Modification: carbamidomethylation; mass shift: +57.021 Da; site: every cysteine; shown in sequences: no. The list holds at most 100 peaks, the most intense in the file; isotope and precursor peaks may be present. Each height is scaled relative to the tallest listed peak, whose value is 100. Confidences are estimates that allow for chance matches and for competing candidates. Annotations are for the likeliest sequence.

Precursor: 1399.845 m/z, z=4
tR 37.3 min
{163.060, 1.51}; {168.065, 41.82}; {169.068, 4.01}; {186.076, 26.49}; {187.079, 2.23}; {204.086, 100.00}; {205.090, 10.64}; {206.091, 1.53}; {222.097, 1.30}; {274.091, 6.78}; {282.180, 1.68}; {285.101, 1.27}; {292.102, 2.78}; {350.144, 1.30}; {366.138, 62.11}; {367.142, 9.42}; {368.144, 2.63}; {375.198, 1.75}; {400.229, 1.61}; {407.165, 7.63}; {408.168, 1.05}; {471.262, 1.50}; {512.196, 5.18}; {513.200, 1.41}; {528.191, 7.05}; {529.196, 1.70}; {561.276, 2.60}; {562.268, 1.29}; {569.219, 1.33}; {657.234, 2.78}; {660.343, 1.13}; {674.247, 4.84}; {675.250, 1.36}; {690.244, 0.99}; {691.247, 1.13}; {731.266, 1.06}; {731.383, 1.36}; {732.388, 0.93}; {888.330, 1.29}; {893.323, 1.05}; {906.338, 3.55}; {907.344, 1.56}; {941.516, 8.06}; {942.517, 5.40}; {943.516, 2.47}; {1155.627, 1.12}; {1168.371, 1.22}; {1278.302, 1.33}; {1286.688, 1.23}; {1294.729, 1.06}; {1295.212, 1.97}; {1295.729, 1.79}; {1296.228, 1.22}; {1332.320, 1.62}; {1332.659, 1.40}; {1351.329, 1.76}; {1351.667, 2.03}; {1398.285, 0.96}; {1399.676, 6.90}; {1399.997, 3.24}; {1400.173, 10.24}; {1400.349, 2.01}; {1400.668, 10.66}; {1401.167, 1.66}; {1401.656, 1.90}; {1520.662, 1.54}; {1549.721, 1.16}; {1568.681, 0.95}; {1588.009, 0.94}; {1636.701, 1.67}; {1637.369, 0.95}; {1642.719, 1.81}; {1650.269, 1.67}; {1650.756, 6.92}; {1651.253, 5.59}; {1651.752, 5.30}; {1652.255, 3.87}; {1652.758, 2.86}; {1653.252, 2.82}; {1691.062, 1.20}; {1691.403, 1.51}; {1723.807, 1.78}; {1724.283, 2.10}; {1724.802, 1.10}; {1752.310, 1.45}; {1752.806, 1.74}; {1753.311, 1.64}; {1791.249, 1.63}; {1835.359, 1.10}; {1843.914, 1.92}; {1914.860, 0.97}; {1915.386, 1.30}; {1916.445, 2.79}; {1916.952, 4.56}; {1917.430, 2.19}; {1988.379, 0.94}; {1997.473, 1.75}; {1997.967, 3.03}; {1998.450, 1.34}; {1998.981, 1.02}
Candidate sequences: no reliable match
Precursor neutral mass: 5595.351 Da

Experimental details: The protease used was trypsin. The technique used to fragment the peptides was HCD.